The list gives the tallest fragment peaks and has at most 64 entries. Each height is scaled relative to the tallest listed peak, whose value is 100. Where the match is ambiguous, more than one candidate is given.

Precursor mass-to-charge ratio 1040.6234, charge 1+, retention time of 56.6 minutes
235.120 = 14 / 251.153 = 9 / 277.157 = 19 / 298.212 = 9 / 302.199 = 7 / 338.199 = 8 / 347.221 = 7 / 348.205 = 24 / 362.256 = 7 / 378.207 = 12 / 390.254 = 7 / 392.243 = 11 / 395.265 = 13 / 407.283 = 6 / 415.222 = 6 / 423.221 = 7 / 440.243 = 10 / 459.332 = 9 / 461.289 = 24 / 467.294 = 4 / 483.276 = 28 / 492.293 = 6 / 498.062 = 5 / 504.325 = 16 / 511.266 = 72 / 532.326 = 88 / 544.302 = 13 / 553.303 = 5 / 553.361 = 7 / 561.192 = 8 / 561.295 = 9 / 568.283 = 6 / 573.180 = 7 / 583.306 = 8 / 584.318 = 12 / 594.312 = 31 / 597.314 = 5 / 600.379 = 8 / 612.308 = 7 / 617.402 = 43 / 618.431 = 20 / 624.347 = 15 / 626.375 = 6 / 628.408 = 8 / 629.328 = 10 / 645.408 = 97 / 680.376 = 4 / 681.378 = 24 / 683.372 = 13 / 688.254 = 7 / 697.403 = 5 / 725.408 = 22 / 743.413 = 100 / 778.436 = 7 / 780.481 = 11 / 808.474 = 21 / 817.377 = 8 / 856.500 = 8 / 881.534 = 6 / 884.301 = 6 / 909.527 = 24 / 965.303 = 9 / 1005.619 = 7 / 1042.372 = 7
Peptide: ALLPHLYTL
Posterior probability: 99%
Could also be: none close
Calculated monoisotopic mass: 1039.6066 Da; Matched intensity: 53%; Backbone bonds with an ion: 7 of 8; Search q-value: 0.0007; From protein: Lysosomal alpha-glucosidase (GAA, P10253); Species: Homo sapiens
Labelled peaks: 743.413 [y6+] | 856.500 [y7+ +L] | 298.212 [b3+ +ALL] | 395.265 [b4+ +P] | 532.326 [b5+ +H] | 645.408 [b6+ +L] | 808.474 [b7+ +Y] | 909.527 [b8+ +T] | 378.207 [y3-H2O+] | 725.408 [y6-H2O+] | 504.325 [a5+] | 780.481 [a7+] | 881.534 [a8+] | 348.205 [internal LPH] | 461.289 [internal LLPH] | 511.266 [internal PHLY] | 612.308 [internal PHLYT]

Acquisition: The sample material stems from Homo sapiens. The sample: material: pancreatic islets; clinical group: non-diabetic donor; treatment: none (untreated); extract: HLA class I-bound peptides (W6/32 immunoprecipitation). Data were acquired on peptides that had not been treated with a protease. The mass spectrometer used for acquisition was timsTOF SCP.